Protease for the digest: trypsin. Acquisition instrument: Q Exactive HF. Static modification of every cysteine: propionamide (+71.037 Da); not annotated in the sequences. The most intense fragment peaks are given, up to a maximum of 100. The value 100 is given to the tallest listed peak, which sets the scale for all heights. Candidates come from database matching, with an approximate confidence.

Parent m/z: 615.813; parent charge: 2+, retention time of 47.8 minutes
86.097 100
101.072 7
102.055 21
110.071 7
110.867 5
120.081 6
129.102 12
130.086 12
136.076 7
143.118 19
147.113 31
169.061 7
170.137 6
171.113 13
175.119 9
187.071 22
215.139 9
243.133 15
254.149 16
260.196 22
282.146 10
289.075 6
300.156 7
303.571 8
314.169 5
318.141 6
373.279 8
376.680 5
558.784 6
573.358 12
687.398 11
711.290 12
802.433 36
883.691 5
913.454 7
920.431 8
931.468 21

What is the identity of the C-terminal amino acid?
K, that is, lysine.

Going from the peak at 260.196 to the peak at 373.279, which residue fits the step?
The two peaks differ by 113.083; this matches leucine or isoleucine (L/I), residue mass 113.084.

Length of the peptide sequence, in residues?
11 amino acid residues.

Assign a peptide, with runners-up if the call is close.
EGLEDNAEIIK [99%]

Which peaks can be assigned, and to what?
{"147.113": "y1+", "260.196": "y2+", "373.279": "y3+", "573.358": "y5+", "687.398": "y6+", "802.433": "y7+", "931.468": "y8+", "187.071": "b2+", "300.156": "b3+", "129.102": "y1-H2O+", "130.086": "y1-NH3+", "913.454": "y8-H2O+", "169.061": "b2-H2O+", "282.146": "b3-H2O+", "711.290": "b7-H2O+", "102.055": "a1+", "143.118": "int(GL-CO)", "171.113": "int(GL)", "215.139": "int(LE-CO)", "243.133": "int(LE)", "314.169": "int(AEI)", "86.097": "imm L/I"}

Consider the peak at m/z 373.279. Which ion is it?
m/z 373.279: y3+, the last 3 residues (IIK), charge 1+.